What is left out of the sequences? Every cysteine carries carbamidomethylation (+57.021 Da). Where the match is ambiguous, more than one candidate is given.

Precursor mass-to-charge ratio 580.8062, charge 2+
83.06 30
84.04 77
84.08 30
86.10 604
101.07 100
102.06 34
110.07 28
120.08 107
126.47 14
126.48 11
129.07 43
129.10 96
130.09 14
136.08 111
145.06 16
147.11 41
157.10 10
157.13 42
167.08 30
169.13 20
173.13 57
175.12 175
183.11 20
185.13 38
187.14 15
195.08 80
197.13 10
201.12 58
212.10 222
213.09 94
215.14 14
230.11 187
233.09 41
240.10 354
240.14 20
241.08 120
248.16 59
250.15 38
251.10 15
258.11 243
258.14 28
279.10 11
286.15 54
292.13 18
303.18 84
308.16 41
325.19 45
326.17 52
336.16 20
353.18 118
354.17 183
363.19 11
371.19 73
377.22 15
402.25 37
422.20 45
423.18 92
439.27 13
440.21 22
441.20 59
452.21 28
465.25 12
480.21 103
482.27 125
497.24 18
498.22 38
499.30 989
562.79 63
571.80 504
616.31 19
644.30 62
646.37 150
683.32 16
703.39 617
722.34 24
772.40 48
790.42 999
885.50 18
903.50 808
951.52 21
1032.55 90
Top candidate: QELSGFPVQR (0.99)
Elemental formula: C51H81N15O16 | Precursor mass error: -0.6 ppm | Cleavages seen: 9 of 9 | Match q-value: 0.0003 | Organism: Sordaria macrospora | Neutral mass: 1159.598 Da | Peptide ends: one end was not made by the enzyme | Order taken from the database: none
Peak identities: E-H2O immonium (84.04), L/I immonium (86.10), a1 (101.07), E immonium (102.06), F immonium (120.08), internal SG (145.06), internal PV-CO (169.13), internal LS-CO (173.13), y1 (175.12), internal LS-H2O (183.11), internal PV (197.13), internal LS (201.12), a2 (230.11), b2-H2O (240.10), b2-NH3 (241.08), b2 (258.11), y2-NH3 (286.15), internal SGF (292.13), y2 (303.18), internal PVQ (325.19), b3-H2O (353.18), b3-NH3 (354.17), b3 (371.19), y3 (402.25), b4-H2O (440.21), b4-NH3 (441.20), y4-NH3 (482.27), b5-H2O (497.24), b5-NH3 (498.22), y4 (499.30), parent-H2O 2+ (571.80), b6-H2O (644.30), y5 (646.37), y6 (703.39), y7-H2O (772.40), y7 (790.42), y8-H2O (885.50), y8 (903.50), y9 (1032.55)

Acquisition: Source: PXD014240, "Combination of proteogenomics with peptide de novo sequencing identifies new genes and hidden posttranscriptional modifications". The sample analysed here came from Sordaria macrospora. Sample details: strain: R19027 (wild type); genotype: wild type; genome: PRJNA391581; material: mycelium; time: 7 days; medium: BMM liquid medium; method: trypsin digestion, pH 8. The sample was digested using trypsin.